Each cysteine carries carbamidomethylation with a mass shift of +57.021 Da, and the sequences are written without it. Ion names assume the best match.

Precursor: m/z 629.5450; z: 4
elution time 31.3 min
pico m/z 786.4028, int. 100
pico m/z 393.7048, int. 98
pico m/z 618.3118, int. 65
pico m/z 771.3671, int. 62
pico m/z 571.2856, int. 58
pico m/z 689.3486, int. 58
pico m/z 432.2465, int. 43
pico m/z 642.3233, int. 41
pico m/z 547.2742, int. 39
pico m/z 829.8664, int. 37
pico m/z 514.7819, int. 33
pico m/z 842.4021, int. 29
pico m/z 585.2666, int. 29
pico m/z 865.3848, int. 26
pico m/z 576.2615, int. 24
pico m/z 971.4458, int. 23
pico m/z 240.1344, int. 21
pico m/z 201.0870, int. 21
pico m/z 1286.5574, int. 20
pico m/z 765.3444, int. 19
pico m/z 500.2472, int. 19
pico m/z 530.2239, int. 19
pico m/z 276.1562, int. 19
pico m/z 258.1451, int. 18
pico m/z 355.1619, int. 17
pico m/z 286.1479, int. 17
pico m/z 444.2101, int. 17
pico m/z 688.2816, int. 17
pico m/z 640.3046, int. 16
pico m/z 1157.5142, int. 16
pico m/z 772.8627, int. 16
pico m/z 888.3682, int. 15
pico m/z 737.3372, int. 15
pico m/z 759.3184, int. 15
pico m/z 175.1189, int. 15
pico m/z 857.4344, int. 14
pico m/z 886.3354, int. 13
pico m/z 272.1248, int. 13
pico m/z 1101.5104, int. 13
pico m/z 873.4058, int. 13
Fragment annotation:
786.4028  y8
393.7048  y8(2+)
618.3118  y6
771.3671  b8
571.2856  b6
689.3486  y7
432.2465  y4
642.3233  b7
547.2742  y5
829.8664  b16(2+)
842.4021  b9
865.3848  b17(2+)
971.4458  b10
240.1344  int APA
201.0870  int AE
1286.5574  b13
765.3444  b15(2+)
500.2472  b5
276.1562  y2
258.1451  y2-H2O
355.1619  b4-NH3
286.1479  b6(2+)
444.2101  int AN(deam)EK
1157.5142  b12
772.8627  y15(2+)
737.3372  y14(2+)
857.4344  y9
272.1248  int AAE
1101.5104  y11
Proposed peptide: KGDAQAAEAEAN(deam)EKDEAPAADGVEK, firm
Mods: deamidation on N12
Calculated mass: 2514.1358 Da
Precursor mass error: +6.0 ppm
Matched intensity: 82%
Bond coverage: 18 of 24
Source protein: Neuromodulin (GAP43, A0A6J2C9D1)
Species: Zalophus californianus
Observed mass: 2514.151 Da
Residues whose order the peaks leave open: K1-Q5, G22-V23, E24-K25

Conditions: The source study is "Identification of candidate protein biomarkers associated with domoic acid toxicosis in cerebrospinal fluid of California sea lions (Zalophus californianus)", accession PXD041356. The sample under study is from Zalophus californianus. Proteomics of cerebrospinal fluid from stranded California sea lions to find candidate biomarkers of domoic acid toxicosis. Animals were grouped as acute toxicosis (n=8), chronic toxicosis (n=19) or no toxicosis (n=13), with 40 post-mortem CSF samples analysed label-free. Experimental condition: material: cerebrospinal fluid; setting: stranded animals in rehabilitation, collected post-mortem. The enzyme used for digestion was trypsin. The instrument used was Orbitrap Fusion Lumos.